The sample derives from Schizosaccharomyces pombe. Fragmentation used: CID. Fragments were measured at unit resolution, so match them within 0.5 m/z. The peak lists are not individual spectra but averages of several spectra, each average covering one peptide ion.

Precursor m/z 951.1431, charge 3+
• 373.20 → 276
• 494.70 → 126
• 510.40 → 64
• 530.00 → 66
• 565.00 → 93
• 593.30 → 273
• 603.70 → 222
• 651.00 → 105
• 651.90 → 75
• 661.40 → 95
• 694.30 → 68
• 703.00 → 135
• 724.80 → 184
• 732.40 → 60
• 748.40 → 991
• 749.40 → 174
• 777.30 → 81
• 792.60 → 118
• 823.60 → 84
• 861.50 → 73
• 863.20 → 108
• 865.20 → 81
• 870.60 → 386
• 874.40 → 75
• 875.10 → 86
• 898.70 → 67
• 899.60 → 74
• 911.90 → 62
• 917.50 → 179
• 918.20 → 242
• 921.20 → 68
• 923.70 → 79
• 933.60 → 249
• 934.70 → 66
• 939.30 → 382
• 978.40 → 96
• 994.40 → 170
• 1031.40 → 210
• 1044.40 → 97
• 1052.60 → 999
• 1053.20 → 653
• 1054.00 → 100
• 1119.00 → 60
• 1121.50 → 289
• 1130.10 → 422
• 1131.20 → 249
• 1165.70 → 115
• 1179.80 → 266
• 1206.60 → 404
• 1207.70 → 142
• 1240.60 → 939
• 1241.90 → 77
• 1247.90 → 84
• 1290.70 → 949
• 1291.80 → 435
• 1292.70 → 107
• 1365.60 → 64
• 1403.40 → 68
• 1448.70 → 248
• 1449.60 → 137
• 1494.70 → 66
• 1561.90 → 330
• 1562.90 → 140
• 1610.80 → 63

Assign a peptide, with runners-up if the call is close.
- IENHVQAFPAVLEIPSKDDPYDPEK (prob. 0.99)

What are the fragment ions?
373.20  y3
593.30  b5
603.70  b11++
724.80  b13++
748.40  y6
749.40  y6 isotope
792.60  b7
823.60  y14++
863.20  y7
870.60  y23+++
899.60  y16-H2O++
939.30  b8
978.40  y8
1052.60  b19++
1130.10  y20++
1179.80  y21++
1206.60  b11
1207.70  b11 isotope
1240.60  b22++
1290.70  y11
1291.80  y11 isotope
1448.70  b13
1449.60  b13 isotope
1561.90  b14
1562.90  b14 isotope

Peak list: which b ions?
b5, b7, b8, b11, b13, b14, b19 and b22.

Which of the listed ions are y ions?
y3, y6, y7, y8, y11, y14, y20, y21 and y23.

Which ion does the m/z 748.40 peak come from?
It is y6 at m/z 748.40: the last 6 residues (PYDPEK), charge 1+.